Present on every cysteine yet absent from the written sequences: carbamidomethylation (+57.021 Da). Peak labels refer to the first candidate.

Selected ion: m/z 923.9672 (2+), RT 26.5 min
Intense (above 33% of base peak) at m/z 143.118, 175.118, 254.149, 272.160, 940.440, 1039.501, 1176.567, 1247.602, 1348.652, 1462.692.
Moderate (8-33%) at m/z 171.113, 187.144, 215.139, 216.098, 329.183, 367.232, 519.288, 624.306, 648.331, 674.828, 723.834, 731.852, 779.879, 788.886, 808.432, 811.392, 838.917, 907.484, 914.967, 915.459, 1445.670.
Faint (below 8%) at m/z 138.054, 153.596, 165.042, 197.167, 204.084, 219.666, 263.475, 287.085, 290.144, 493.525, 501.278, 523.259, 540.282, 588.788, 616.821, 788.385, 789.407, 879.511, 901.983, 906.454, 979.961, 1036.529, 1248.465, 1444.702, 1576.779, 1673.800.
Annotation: 175.118 = y1, 290.144 = y2, 519.288 = y4, 648.331 = y5, 811.392 = y6, 940.440 = y7, 1039.501 = y8, 1176.567 = y9, 588.788 = y9^2, 1247.602 = y10, 624.306 = y10^2, 1348.652 = y11, 674.828 = y11^2, 1462.692 = y12, 731.852 = y12^2, 788.385 = y13^2, 838.917 = y14^2, 171.113 = b2, 272.160 = b3, 808.432 = b8, 1036.529 = b10, 501.278 = y4-H2O, 1444.702 = y12-H2O, 1445.670 = y12-NH3, 779.879 = y13-NH3^2, 254.149 = b3-H2O, 367.232 = b4-H2O, 143.118 = a2, 914.967 = prec-H2O^2, 915.459 = prec-NH3^2, 187.144 = internal-IT-CO, 215.139 = internal-IT, 216.098 = internal-NT, 329.183 = internal-TIN, 788.886 = y13^2 iso1
Candidate: GITINTAHVEYETKDR
Posterior probability: 99%
Calculated monoisotopic mass: 1845.9221 Da | Explained intensity: 88% | Bond coverage: 13 of 15 | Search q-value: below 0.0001 | Protein match: Elongation factor Tu, chloroplastic (tufA, A0T0K6) | Species: Phaeodactylum tricornutum | Order taken from the database: G1-I2, T13-K14

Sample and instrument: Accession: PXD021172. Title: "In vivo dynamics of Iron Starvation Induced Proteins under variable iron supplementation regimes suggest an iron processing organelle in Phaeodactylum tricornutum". The sample under study is from Phaeodactylum tricornutum. The sample: material: cells. Proteins were digested with trypsin. Spectra from Q Exactive Plus.